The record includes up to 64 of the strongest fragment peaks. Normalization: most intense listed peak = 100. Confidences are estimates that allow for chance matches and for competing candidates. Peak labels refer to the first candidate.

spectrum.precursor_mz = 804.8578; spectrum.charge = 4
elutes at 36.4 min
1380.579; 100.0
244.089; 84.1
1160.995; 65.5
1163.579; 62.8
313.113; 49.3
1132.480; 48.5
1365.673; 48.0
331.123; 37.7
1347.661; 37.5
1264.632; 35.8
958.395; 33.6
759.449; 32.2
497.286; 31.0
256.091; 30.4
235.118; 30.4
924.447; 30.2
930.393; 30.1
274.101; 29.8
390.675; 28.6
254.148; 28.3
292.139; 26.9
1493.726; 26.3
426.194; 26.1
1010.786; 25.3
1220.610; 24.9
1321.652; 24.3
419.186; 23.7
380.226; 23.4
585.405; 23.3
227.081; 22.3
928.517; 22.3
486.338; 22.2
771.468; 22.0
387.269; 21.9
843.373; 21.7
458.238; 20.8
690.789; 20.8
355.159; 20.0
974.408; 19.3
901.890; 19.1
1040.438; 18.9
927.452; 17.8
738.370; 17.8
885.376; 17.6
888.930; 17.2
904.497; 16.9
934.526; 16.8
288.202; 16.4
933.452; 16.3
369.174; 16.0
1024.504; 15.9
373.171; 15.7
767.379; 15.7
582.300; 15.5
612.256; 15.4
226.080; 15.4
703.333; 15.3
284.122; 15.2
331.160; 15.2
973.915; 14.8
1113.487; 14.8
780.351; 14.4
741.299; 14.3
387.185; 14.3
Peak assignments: 612.256 [y4], 741.299 [y5 +E], 1040.438 [y8 +GLE], 1380.579 [y11 +PNE], 690.789 [y11++], 930.393 [y15++], 973.915 [y16++ +S], 1160.995 [y19++ +PNY], 1010.786 [y26+++]
Proposed peptide: WGATFPHVPNYSPSTH[Carbamidomethyl]PNEGLEENYC[Carbamidomethyl]R (speculative) / WGATFPH[Carbamidomethyl]VPNYSPSTHPNEGLEENYC[Carbamidomethyl]R (speculative)
Measured neutral mass: 3215.402 Da

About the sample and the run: Digestion: trypsin. Spectra from Q Exactive, fragmentation method HCD.